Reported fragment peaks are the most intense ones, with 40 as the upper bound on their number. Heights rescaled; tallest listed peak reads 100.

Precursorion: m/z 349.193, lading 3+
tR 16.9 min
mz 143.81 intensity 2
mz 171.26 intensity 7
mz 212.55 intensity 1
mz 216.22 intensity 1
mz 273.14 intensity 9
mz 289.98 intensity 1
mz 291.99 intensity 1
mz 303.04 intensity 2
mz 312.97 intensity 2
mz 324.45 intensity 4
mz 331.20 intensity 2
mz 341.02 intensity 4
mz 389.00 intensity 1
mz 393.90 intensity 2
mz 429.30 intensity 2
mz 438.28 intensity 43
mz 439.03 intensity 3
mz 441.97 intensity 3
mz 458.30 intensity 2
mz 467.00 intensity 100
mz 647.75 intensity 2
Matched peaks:
324.45 → y6^2
438.28 → y8^2 +VE
467.00 → y9^2 +G
171.26 → b2 +IG
Candidate peptides: {"IGVETDKAGR": "99%"}
Mods: none
Chemical formula: C43H76N14O16
Calculated mass: 1044.5564 Da
Cleavages seen: 3 of 9
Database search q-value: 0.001
Measured neutral mass: 1044.557 Da

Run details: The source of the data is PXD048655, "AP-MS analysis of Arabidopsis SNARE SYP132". Taxonomy: Arabidopsis thaliana. Sample details: material: plasma membrane fraction, GFP-trap co-immunoprecipitate. Proteolysis: trypsin. Note that the data were acquired on LTQ Orbitrap Elite with CID fragmentation. Low-resolution MS/MS; allow 0.5 m/z on fragment masses.